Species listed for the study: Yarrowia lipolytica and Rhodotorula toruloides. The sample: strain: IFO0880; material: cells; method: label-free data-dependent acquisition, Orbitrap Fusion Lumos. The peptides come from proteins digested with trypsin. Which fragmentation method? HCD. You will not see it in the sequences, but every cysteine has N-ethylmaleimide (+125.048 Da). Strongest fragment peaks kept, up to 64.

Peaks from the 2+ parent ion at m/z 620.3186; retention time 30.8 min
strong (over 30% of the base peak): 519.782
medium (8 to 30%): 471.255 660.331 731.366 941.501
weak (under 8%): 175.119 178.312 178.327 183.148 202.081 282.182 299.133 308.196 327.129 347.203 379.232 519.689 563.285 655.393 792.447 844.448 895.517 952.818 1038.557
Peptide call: SNPPIAPTDTAR [secure, 99%]
PTMs: none; Chemical formula: C52H86N16O19; Monoisotopic mass: 1238.6255 Da; Precursor mass error: -2.3 ppm; Share of listed intensity explained: 93%; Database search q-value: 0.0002; Precursor neutral mass: 1238.623 Da; Residues the ladder does not order: S1-N2, P7-D9, T10-A11
Ions assigned: 519.782 is y10(2+), 941.501 is y9, 660.331 is y6, 471.255 is y9(2+), 731.366 is y7, 202.081 is b2, 1038.557 is y10, 844.448 is y8, 347.203 is y3, 379.232 is int PPIA, 308.196 is int PPI, 175.119 is y1, 282.182 is int PIA, 299.133 is b3